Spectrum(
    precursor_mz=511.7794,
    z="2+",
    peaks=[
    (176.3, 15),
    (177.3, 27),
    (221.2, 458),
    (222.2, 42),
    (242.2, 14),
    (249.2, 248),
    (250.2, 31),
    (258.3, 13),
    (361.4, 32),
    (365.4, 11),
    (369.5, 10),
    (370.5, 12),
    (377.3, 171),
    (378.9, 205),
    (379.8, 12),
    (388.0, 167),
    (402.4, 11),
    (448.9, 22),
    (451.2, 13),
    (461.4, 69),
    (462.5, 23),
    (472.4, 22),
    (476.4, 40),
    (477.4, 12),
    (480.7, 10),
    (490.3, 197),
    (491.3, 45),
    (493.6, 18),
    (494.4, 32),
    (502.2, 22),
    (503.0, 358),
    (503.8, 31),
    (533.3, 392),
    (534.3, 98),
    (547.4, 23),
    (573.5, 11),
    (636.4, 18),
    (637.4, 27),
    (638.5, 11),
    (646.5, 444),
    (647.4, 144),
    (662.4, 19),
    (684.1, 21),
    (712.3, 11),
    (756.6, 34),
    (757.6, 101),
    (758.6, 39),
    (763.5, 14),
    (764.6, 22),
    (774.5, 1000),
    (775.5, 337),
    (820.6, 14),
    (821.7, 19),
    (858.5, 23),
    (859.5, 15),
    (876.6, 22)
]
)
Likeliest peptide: TFQLGDTIK
Posterior probability: 0.99
Mods: none | Molecular formula: C46H75N11O15 | Calculated monoisotopic mass: 1021.5444 Da | Precursor mass error: -0.2 ppm | Cleavages seen: 7 of 8 | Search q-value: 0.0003 | Precursor neutral mass: 1021.544 Da
Ion assignments: 221.2 (a(2)); 249.2 (b(2)); 361.4 (y(3)); 377.3 (b(3)); 378.9 (y(7)-H2O^2); 388.0 (y(7)^2); 461.4 (y(8)^2); 472.4 (b(4)-H2O); 476.4 (y(4)); 477.4 (y(4) 13C); 490.3 (b(4)); 491.3 (b(4) 13C); 503.0 (parent-H2O^2); 533.3 (y(5)); 534.3 (y(5) 13C); 547.4 (b(5)); 646.5 (y(6)); 647.4 (y(6) 13C); 662.4 (b(6)); 756.6 (y(7)-H2O); 757.6 (y(7)-NH3); 758.6 (y(7)-NH3 13C); 774.5 (y(7)); 775.5 (y(7) 13C); 858.5 (b(8)-H2O); 876.6 (b(8))

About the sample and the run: The study's record names Bathymodiolus thermophilus and Bathymodiolus azoricus. The sample: material: gill tissue. Protease used: trypsin. MS2 resolution: low (0.5 m/z tolerance).